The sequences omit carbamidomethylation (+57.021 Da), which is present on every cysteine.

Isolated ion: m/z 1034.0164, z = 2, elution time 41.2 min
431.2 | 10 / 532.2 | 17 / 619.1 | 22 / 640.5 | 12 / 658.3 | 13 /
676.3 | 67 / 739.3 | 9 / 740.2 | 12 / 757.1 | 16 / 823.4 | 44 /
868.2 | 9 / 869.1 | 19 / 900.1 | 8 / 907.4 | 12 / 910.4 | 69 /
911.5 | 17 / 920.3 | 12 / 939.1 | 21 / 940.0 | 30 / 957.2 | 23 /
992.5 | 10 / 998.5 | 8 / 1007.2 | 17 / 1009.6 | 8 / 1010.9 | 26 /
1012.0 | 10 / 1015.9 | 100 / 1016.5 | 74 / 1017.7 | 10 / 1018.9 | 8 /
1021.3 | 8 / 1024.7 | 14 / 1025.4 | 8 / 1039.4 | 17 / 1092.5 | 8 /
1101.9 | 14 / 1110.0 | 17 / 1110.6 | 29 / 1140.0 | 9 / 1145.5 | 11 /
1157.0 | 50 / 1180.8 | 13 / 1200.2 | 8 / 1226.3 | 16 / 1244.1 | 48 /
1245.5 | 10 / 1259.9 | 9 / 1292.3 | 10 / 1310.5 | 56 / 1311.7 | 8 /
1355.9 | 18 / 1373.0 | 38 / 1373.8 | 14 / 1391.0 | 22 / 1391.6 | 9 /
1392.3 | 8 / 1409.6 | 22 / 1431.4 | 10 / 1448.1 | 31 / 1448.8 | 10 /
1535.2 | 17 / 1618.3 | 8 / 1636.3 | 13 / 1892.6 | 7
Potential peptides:
  QVSTELVEAAESFGSTGAQR - very high
Modified residues: none
Chemical formula: C86H139N25O34
Monoisotopic mass: 2065.9916 Da
Bond coverage: 10 of 19
Protein match: Glycine betaine/proline transport system permease protein/glycine betaine/proline transport system substrate-binding protein (C8U37_11059, A0A2T5IJZ7)
Measured neutral mass: 2066.018 Da
Residues the ladder does not order: Q1-V2, S3-L6, E8-A10, G17-R20
Fragment assignments: y4+ = 431.2 | y5+ = 532.2 | y6+ = 619.1 | b6+ = 658.3 | y7+ = 676.3 | b7-H2O+ = 739.3 | b7-NH3+ = 740.2 | y8+ = 823.4 | y9+ = 910.4 | y9+ iso1 = 911.5 | y18++ = 920.3 | y10-H2O+ = 1021.3 | precursor-H2O++ = 1024.7 | y10+ = 1039.4 | y11-H2O+ = 1092.5 | y13+ = 1310.5 | y13+ iso1 = 1311.7 | b13+ = 1391.6 | y14+ = 1409.6

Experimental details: The sample originates from Trichococcus patagoniensis. Experimental condition: strain: DSM 18806T; material: cells; treatment: growth at 0 °C; extract: French press lysate, in-gel tryptic digest; fraction: gel slice d. The proteins were cleaved with trypsin. The mass spectrometer used was LTQ Orbitrap, with CID as the fragmentation method. MS2 resolution: low (0.5 m/z tolerance).